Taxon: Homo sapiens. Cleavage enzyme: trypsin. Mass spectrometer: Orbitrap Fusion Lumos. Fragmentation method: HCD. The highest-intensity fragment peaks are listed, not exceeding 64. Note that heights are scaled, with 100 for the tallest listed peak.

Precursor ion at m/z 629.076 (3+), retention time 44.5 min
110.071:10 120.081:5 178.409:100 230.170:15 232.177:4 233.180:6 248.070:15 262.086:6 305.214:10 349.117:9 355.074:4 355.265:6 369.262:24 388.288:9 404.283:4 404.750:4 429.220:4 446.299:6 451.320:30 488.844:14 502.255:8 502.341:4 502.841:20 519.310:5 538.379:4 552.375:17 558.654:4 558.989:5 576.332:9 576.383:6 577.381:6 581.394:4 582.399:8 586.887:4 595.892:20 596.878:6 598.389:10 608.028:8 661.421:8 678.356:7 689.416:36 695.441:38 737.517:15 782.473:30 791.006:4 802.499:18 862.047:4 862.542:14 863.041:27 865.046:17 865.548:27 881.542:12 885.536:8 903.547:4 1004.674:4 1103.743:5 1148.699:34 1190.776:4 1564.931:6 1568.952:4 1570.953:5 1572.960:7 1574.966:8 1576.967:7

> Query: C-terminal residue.
K, that is, lysine.

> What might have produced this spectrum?
[+304.2071]-K[+304.2071]PGIVSPFK[+304.2071] - 99%

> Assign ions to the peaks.
imm F 120.081 | intact tag 305.214 | b1^2+ 369.262 | b3^2+ 446.299 | y1 451.320 | b4^2+ 502.841 | b5^2+ 552.375 | b6-H2O^2+ 586.887 | b6^2+ 595.892 | y2 598.389 | y3 695.441 | b1 737.517 | y4 782.473 | y5 881.542 | b4 1004.674 | b5 1103.743 | y8 1148.699 | b6 1190.776

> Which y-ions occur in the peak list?
y1, y2, y3, y4, y5 and y8.

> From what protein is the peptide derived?
Cerebral cavernous malformations 2 protein (CCM2, Q9BSQ5), residues 10 to 18.

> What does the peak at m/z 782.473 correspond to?
The annotation at m/z 782.473 is y4, which stands for the last 4 residues (SPFK), charge 1+.

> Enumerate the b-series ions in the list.
b1, b3, b4, b5 and b6.